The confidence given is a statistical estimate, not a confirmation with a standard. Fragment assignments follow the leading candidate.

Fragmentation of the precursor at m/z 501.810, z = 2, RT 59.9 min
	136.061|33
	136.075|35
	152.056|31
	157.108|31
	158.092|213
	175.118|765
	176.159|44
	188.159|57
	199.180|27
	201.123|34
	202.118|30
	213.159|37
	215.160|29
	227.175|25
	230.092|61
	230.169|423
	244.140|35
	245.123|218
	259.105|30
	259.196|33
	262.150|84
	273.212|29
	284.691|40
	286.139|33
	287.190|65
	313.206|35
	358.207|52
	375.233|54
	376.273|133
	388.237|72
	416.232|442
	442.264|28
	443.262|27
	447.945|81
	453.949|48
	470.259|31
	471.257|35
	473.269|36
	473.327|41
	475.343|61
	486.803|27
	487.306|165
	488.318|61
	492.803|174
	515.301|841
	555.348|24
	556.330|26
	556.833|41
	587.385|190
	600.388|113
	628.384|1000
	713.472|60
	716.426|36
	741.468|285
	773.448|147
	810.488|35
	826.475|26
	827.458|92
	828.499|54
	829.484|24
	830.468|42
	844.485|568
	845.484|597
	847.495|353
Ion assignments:
m/z 628.384: b4
m/z 515.301: b3
m/z 175.118: y1
m/z 416.232: b2
m/z 230.169: cleaved tag
m/z 741.468: b5
m/z 245.123: y2-NH3
m/z 158.092: y1-NH3
m/z 587.385: y5
m/z 492.803: precursor-H2O 2+
m/z 487.306: a3
m/z 600.388: a4
m/z 262.150: y2
m/z 388.237: a2
m/z 287.190: b1
m/z 488.318: y4
m/z 713.472: a5
m/z 375.233: y3
m/z 828.499: b6
m/z 358.207: y3-NH3
m/z 213.159: VL internal
m/z 716.426: y6
m/z 244.140: y2-H2O
m/z 810.488: b6-H2O
m/z 201.123: IS internal
m/z 259.196: a1
m/z 157.108: y1-H2O
m/z 199.180: LI-CO internal
m/z 227.175: LI internal
Suggested sequence: (+229.16)-GEVLISR
P(correct): 0.50
Also possible: (+229.16)-GEVLLSR (confidence 0.50)

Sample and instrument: Origin (species): Homo sapiens. Recorded for this sample: material: cells; medium: IMDM with GlutaMAX and 10% fetal bovine serum; extract: pSer/pThr phosphopeptides (Ti4+-IMAC). Enzyme: trypsin. Acquired on Q Exactive Plus with HCD.